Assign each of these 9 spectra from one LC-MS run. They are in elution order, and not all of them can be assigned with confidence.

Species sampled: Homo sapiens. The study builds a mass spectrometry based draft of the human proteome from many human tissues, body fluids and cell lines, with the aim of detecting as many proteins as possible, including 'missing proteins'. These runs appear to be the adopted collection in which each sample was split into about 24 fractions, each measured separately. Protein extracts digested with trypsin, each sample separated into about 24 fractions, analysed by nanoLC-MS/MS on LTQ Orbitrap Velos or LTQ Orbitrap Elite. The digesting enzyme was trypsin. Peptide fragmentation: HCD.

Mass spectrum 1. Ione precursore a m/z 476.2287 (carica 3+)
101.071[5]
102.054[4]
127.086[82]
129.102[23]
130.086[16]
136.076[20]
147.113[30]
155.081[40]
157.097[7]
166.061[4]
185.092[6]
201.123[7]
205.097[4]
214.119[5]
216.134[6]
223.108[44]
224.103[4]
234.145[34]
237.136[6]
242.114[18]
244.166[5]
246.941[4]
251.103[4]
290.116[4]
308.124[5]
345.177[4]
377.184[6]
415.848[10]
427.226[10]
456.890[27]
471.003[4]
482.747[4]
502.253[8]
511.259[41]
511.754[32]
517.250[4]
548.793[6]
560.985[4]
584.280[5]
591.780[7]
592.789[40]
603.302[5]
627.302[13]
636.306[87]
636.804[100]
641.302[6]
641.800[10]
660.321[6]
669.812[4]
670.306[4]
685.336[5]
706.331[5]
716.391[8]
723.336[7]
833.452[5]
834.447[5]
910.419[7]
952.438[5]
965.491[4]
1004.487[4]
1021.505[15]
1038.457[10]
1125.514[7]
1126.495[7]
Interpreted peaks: 147.11 -> y(1) +K | 234.15 -> y(2) +S | 833.45 -> y(7) | 482.75 -> y(8)^2 +M | 1021.51 -> y(9) +G | 511.26 -> y(9)^2 | 592.79 -> y(10)^2 +Y | 636.31 -> y(11)^2 +S | 456.89 -> y(12)^3 +P | 155.08 -> b(2) +GP | 242.11 -> b(3) +S | 129.10 -> y(1)-H2O | 130.09 -> y(1)-NH3 | 216.13 -> y(2)-H2O | 345.18 -> y(3)-NH3 | 1004.49 -> y(9)-NH3 | 502.25 -> y(9)-H2O^2 | 584.28 -> y(10)-NH3^2 | 627.30 -> y(11)-H2O^2 | 224.10 -> b(3)-H2O | 127.09 -> a(2) | 214.12 -> a(3) | 157.10 -> internal PS-CO | 185.09 -> internal PS | 223.11 -> internal SY-CO | 251.10 -> internal SY | 308.12 -> internal SYG | 101.07 -> Q immonium | 102.05 -> E immonium | 136.08 -> Y immonium | 636.80 -> y(11)^2 isotope
Best match: GPSYGMSREVQSK with an M+1 precursor 90%
Cleavages seen: 8 of 12
Taxon: Homo sapiens

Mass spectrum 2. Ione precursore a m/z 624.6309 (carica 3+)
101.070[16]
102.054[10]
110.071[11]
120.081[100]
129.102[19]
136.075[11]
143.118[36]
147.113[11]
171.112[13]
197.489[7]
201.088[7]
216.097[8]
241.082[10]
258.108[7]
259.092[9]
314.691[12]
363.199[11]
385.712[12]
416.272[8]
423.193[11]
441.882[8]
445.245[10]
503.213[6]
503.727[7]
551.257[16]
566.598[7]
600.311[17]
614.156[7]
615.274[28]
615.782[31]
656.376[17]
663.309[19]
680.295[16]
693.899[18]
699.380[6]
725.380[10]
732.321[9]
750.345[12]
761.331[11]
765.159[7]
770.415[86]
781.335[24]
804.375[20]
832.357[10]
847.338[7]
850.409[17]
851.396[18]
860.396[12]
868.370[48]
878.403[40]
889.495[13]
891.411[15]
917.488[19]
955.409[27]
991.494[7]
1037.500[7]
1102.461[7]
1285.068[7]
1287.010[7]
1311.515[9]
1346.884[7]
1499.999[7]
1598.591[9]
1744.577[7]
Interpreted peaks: 147.11 -> y(1) +K | 423.19 -> y(3) +M(+15.99)E | 551.26 -> y(4) +Q | 680.30 -> y(5) +E | 781.34 -> y(6) +T | 868.37 -> y(7) +S | 955.41 -> y(8) +S | 1102.46 -> y(9) +F | 851.40 -> y(14)^2 | 171.11 -> b(2) +AV | 656.38 -> b(6) | 770.42 -> b(7) +N | 385.71 -> b(7)^2 | 917.49 -> b(8) +F | 129.10 -> y(1)-H2O | 804.38 -> y(7)-CH4SO | 891.41 -> y(8)-CH4SO | 143.12 -> a(2) | 889.50 -> a(8) | 258.11 -> internal EQ | 101.07 -> Q immonium | 102.05 -> E immonium | 120.08 -> F immonium
Best match: AVSRELNFSSTEQM(+15.99)EK 99%
Cleavages seen: 10 of 15
Taxon: Homo sapiens

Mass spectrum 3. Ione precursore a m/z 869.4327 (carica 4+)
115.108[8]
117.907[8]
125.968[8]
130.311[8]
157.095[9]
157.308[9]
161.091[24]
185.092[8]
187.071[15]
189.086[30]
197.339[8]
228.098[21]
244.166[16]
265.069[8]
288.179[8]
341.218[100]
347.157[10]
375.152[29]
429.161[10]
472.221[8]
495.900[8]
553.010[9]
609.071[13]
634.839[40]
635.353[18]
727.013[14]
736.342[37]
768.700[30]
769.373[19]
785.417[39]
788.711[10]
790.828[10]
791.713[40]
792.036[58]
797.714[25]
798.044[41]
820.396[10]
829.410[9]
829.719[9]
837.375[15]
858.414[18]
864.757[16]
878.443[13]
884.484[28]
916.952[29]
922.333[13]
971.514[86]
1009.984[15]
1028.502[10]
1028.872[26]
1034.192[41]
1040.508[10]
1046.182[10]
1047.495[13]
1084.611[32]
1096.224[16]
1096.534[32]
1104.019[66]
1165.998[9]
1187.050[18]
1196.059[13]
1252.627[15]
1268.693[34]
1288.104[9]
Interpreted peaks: 244.17 -> y(2) +PK | 341.22 -> y(3) +P | 785.42 -> y(7) | 884.48 -> y(8) +V | 971.51 -> y(9) +S | 1084.61 -> y(10) +I | 1268.69 -> y(12) +PS | 634.84 -> y(12)^2 | 1034.19 -> y(29)^3 | 1096.22 -> y(31)^3 +GE | 189.09 -> b(2) +ST | 375.15 -> b(4) +GE | 878.44 -> b(9) | 1104.02 -> b(21)^2 | 736.34 -> b(21)^3 | 768.70 -> b(22)^3 +P | 1196.06 -> b(23)^2 +S | 797.71 -> b(23)^3 | 1252.63 -> b(24)^2 +I | 228.10 -> b(3)-H2O | 1028.50 -> b(11)-H2O | 1009.98 -> b(19)-NH3^2 | 1187.05 -> b(23)-H2O^2 | 161.09 -> a(2) | 347.16 -> a(4) | 157.10 -> internal PS-CO | 185.09 -> internal PS | 187.07 -> internal GE | 798.04 -> b(23)^3 isotope
Best match: STGEPLGHVPARMETTHSFGNPSISVSTQQPPK 90%
Cleavages seen: 11 of 32
Taxon: Homo sapiens

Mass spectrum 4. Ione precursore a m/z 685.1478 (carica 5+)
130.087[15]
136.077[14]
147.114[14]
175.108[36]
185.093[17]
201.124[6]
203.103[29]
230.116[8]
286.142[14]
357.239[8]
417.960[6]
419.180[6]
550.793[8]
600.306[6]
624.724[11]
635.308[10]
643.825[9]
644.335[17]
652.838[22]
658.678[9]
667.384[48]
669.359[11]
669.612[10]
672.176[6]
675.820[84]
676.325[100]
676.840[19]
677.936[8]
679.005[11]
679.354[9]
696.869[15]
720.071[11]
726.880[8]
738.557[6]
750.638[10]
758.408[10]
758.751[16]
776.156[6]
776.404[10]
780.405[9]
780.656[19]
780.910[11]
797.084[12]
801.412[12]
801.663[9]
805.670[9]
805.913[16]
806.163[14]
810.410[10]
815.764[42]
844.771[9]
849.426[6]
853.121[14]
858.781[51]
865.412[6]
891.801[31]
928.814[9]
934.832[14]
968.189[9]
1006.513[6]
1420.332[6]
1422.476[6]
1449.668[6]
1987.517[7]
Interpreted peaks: 147.11 -> y(1) +K | 720.07 -> y(17)^3 | 758.41 -> y(18)^3 +D | 815.76 -> y(20)^3 +GD | 858.78 -> y(21)^3 +E | 891.80 -> y(22)^3 +V | 203.10 -> b(2) +TT | 130.09 -> y(1)-NH3 | 185.09 -> b(2)-H2O | 286.14 -> b(3)-H2O | 175.11 -> a(2)
Best match: TTTTNTQVEGDDEAAFLERLARREERRQK with an M+1 precursor 40%; TTTTN(+0.98)TQVEGDDEAAFLERLARREERRQK 20%; TTTTNTQVEGDDEAAFLERLARREERRQ(+0.98)K 15%; TTTTNTQ(+0.98)VEGDDEAAFLERLARREERRQK 10%
Taxon: Homo sapiens

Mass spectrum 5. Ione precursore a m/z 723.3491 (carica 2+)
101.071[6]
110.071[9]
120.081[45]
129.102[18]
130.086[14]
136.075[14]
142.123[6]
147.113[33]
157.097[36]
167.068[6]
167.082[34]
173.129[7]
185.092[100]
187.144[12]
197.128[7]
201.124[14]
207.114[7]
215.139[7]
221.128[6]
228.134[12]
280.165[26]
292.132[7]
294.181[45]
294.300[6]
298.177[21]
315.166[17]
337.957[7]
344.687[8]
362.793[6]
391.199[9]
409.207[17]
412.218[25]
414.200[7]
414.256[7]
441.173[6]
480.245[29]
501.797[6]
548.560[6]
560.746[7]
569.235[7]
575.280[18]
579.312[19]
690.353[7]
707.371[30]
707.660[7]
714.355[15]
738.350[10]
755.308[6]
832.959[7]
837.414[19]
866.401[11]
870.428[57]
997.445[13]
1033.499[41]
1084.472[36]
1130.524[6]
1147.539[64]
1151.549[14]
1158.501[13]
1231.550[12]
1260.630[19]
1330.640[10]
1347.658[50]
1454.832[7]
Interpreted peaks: 147.11 -> y(1) +K | 294.18 -> y(2) +F | 409.21 -> y(3) +D | 480.25 -> y(4) +A | 579.31 -> y(5) +V | 707.37 -> y(6) +Q | 870.43 -> y(7) +Y | 1033.50 -> y(8) +Y | 1147.54 -> y(9) +N | 1260.63 -> y(10) +I | 1347.66 -> y(11) +S | 185.09 -> b(2) +PS | 298.18 -> b(3) +I | 412.22 -> b(4) +N | 575.28 -> b(5) +Y | 738.35 -> b(6) +Y | 866.40 -> b(7) +Q | 1151.55 -> b(10) +VAD | 129.10 -> y(1)-H2O | 130.09 -> y(1)-NH3 | 391.20 -> y(3)-H2O | 690.35 -> y(6)-NH3 | 1130.52 -> y(9)-NH3 | 1330.64 -> y(11)-NH3 | 167.08 -> b(2)-H2O | 280.17 -> b(3)-H2O | 157.10 -> a(2) | 173.13 -> internal SI-CO | 201.12 -> internal SI | 228.13 -> internal IN | 292.13 -> internal YQ | 315.17 -> internal SIN | 414.20 -> internal QVAD | 441.17 -> internal NYY | 569.24 -> internal NYYQ | 101.07 -> Q immonium | 120.08 -> F immonium | 136.08 -> Y immonium
Best match: PSINYYQVADFK with an M+1 precursor 90%
Cleavages seen: 11 of 11
Taxon: Homo sapiens

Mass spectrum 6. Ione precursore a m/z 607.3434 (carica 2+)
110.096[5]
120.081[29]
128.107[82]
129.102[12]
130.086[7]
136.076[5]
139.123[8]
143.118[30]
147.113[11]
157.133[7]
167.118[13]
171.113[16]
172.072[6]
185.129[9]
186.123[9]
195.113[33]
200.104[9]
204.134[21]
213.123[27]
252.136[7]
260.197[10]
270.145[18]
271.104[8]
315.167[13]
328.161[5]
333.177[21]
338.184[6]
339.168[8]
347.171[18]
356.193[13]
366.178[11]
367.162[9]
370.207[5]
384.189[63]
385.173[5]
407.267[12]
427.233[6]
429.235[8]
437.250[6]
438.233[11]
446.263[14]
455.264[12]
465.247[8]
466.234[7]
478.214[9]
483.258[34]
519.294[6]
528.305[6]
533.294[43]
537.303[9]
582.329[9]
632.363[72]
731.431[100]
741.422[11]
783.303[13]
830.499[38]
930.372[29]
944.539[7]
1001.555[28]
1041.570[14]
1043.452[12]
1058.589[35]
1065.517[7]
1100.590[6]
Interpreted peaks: 147.11 -> y(1) +K | 204.13 -> y(2) +G | 333.18 -> y(3) +E | 446.26 -> y(4) +L | 533.29 -> y(5) +S | 632.36 -> y(6) +V | 731.43 -> y(7) +V | 830.50 -> y(8) +V | 944.54 -> y(9) +N | 1001.56 -> y(10) +G | 1058.59 -> y(11) +G | 213.12 -> b(2) +(+42.01)-LG | 270.15 -> b(3) +G | 384.19 -> b(4) +N | 483.26 -> b(5) +V | 582.33 -> b(6) +V | 129.10 -> y(1)-H2O | 130.09 -> y(1)-NH3 | 186.12 -> y(2)-H2O | 315.17 -> y(3)-H2O | 429.24 -> y(4)-NH3 | 195.11 -> b(2)-H2O | 252.14 -> b(3)-H2O | 366.18 -> b(4)-H2O | 367.16 -> b(4)-NH3 | 465.25 -> b(5)-H2O | 466.23 -> b(5)-NH3 | 128.11 -> a(1) | 185.13 -> a(2) | 356.19 -> a(4) | 455.26 -> a(5) | 172.07 -> internal GN | 328.16 -> internal GGNV | 370.21 -> internal GNVV
Best match: (+42.01)-LGGNVVVSLEGK 99%
Cleavages seen: 11 of 11
Taxon: Homo sapiens

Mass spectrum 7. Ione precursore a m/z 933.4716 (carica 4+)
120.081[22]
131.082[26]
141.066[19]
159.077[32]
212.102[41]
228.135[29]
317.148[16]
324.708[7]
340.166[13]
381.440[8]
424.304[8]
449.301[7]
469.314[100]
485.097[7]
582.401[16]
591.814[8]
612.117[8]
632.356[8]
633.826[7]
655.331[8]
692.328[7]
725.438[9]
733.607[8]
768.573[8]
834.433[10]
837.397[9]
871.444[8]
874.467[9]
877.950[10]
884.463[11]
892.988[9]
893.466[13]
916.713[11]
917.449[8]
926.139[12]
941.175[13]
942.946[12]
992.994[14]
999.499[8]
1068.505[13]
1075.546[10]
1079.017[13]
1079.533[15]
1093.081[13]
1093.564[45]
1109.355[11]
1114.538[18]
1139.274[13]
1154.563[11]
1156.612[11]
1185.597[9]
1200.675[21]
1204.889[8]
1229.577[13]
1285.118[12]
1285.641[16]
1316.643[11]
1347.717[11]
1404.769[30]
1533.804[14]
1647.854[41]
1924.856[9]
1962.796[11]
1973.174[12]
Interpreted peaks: 469.31 -> y(4) | 582.40 -> y(5) +L | 1200.68 -> y(10) | 1347.72 -> y(11) +F | 1404.77 -> y(12) +G | 1533.80 -> y(13) +E | 1647.85 -> y(14) +N | 1093.08 -> y(20)^2 | 884.46 -> y(23)^3 +RYF | 941.18 -> y(25)^3 +VA | 159.08 -> b(2) +AS | 317.15 -> b(4) +AS | 942.95 -> b(19)^2 | 141.07 -> b(2)-H2O | 212.10 -> b(3)-H2O | 1154.56 -> b(23)-H2O^2 | 131.08 -> a(2) | 340.17 -> internal PAGN | 120.08 -> F immonium
Best match: ASASDGSSFVVARYFPAGNVVNEGFFEENVLPPKK with an M+1 precursor 80%; ASASDGSSFVVARYFPAGN(+0.98)VVNEGFFEENVLPPKK 5%; ASASDGSSFVVARYFPAGNVVN(+0.98)EGFFEENVLPPKK 5%
Taxon: Homo sapiens

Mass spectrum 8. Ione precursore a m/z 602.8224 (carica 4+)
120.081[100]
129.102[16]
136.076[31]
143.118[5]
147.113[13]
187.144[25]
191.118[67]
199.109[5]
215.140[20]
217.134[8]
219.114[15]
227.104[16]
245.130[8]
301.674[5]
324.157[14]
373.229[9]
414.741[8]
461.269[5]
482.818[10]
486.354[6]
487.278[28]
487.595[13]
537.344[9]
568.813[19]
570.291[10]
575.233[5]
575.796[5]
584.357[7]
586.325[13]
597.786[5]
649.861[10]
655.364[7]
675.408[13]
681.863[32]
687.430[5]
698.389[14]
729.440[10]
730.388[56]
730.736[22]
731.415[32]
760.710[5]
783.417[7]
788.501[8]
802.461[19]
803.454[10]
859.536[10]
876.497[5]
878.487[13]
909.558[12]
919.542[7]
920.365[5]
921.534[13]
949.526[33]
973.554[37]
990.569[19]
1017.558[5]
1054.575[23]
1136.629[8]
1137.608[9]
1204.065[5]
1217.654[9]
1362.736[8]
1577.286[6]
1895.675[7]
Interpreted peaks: 147.11 -> y(1) +K | 729.44 -> y(6) | 876.50 -> y(7) +F | 973.55 -> y(8) +P | 487.28 -> y(8)^2 | 1136.63 -> y(9) +Y | 568.81 -> y(9)^2 | 681.86 -> y(11)^2 +PE | 730.39 -> y(12)^2 +P | 730.74 -> y(18)^3 | 219.11 -> b(2) +AF | 301.67 -> b(5)^2 +NLR | 802.46 -> b(7) +IS | 949.53 -> b(8) +F | 129.10 -> y(1)-H2O | 537.34 -> y(5)-CH4SO | 909.56 -> y(8)-CH4SO | 649.86 -> y(11)-CH4SO^2 | 698.39 -> y(12)-CH4SO^2 | 191.12 -> a(2) | 921.53 -> a(8) | 199.11 -> internal PE-CO | 217.13 -> internal FP-CO | 227.10 -> internal PE | 245.13 -> internal FP | 324.16 -> internal PPE | 120.08 -> F immonium | 136.08 -> Y immonium
Best match: AFNLRISFPPEYPFKPPM(+15.99)IK 99%
Cleavages seen: 10 of 19
Taxon: Homo sapiens

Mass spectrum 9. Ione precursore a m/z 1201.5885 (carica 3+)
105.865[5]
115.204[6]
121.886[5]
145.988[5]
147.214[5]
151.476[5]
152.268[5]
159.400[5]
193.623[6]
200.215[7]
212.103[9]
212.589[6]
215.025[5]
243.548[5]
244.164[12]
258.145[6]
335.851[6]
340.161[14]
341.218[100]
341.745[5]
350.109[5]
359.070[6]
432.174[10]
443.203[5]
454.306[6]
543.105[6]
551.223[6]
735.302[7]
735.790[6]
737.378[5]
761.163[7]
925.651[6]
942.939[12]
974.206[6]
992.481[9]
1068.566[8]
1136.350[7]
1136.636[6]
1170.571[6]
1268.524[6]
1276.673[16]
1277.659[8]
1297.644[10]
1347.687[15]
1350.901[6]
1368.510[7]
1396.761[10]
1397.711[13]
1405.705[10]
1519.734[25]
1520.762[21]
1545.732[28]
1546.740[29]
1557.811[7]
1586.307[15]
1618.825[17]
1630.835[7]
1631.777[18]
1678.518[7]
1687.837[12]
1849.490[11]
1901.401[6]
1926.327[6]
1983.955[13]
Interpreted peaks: 244.16 -> y(2) +PK | 341.22 -> y(3) +P | 454.31 -> y(4) +L | 1276.67 -> y(11) | 1405.71 -> y(12) +E | 1347.69 -> y(24)^2 | 1557.81 -> y(28)^2 | 1586.31 -> y(29)^2 +G | 432.17 -> b(5) | 1545.73 -> b(15) | 942.94 -> b(19)^2 | 1983.96 -> b(20) +V | 992.48 -> b(20)^2 | 1631.78 -> b(31)^2 | 212.10 -> b(3)-H2O | 340.16 -> internal PAGN | 1546.74 -> b(15) isotope
Best match: ASASDGSSFVVARYFPAGNVVN(+0.98)EGFFEENVLPPK 40%; ASASDGSSFVVARYFPAGNVVNEGFFEENVLPPK with an M+1 precursor 25%; ASASDGSSFVVARYFPAGN(+0.98)VVNEGFFEENVLPPK 20%
Taxon: Homo sapiens